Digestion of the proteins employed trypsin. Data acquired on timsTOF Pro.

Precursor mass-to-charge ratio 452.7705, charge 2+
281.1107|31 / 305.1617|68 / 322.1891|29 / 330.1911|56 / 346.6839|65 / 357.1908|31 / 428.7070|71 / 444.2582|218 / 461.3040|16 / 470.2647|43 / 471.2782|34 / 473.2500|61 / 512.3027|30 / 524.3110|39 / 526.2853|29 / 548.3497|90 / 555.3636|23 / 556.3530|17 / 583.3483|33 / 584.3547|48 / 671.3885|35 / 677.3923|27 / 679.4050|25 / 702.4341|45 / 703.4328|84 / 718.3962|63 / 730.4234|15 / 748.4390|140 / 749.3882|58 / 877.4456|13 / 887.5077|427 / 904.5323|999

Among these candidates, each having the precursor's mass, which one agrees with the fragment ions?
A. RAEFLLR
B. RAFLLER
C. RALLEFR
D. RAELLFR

RAELLFR, option D. Matched ions (b and y): 5 for A, 3 for B, 5 for C and 8 for D.

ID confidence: 99%
Peak labels:
- 904.5323: prec
- 444.2582: prec-NH3^2
- 748.4390: y6
- 548.3497: y4
- 305.1617: y2-NH3
- 330.1911: y5-H2O^2
- 470.2647: b4
- 583.3483: b5
- 357.1908: b3
- 322.1891: y2
- 677.3923: y5
- 730.4234: b6